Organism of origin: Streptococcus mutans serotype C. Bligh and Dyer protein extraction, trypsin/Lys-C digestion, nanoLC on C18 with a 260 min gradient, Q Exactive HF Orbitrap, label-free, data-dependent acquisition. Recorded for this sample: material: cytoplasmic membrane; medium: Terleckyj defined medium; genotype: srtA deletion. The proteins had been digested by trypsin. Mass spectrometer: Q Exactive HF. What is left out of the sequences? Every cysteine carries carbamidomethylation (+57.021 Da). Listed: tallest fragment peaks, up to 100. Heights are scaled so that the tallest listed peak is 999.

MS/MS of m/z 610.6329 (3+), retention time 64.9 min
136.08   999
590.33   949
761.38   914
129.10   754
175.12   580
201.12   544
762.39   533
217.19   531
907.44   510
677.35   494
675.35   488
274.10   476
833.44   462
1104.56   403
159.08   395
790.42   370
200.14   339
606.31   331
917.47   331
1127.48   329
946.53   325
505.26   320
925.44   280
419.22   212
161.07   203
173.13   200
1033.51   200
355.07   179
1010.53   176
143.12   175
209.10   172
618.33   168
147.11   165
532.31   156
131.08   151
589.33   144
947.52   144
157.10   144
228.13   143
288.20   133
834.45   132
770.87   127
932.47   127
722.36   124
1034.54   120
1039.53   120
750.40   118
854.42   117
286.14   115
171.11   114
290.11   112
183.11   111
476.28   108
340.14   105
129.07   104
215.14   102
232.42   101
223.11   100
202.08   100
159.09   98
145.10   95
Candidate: TGDLMAHATNDINSLTR
Assignment confidence: secure, 99%
Calculated mass: 1828.8738 Da; Precursor error: +1.7 ppm; Bonds covered: 9 of 16; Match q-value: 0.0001; Protein: ATP-binding cassette domain-containing protein (IGS65_005305, A0AAX1K0N9); Measured neutral mass: 1828.877 Da; Residues the ladder does not order: T1-G2, M5-H7, A8-T9, N10-D11, S14-T16
Peak assignments: 131.08 -> a2, 159.08 -> b2, 175.12 -> y1, 274.10 -> b3, 286.14 -> GDL internal, 476.28 -> y4, 590.33 -> y5, 722.36 -> y13 2+, 932.47 -> y8, 1104.56 -> y10, 1127.48 -> b11
Probably co-isolated: RFSNIGYSILATEGTAK, 3+, precursor 609.99. Ions: 147.11 -> y1, 505.26 -> b4, 606.31 -> y6, 618.33 -> b5, 675.35 -> b6, 677.35 -> y7